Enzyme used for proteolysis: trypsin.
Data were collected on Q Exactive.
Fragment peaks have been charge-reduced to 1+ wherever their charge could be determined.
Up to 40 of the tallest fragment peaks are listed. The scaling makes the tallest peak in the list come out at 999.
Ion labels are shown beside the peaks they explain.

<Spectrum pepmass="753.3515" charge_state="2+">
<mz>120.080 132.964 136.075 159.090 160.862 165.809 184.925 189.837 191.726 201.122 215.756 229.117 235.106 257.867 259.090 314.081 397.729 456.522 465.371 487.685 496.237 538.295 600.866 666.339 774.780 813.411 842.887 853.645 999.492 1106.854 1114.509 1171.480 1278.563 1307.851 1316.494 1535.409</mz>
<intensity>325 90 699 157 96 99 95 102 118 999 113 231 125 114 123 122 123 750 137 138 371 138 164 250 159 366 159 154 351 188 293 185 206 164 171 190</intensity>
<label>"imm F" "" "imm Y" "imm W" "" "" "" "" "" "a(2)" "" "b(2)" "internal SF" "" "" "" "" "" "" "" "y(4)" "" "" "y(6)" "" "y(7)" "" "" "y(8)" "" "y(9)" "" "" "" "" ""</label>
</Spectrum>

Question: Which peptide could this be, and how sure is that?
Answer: EVYDWFGISFDK
Reliability: firm, 99%

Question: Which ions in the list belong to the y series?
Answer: y4, y6, y7, y8 and y9.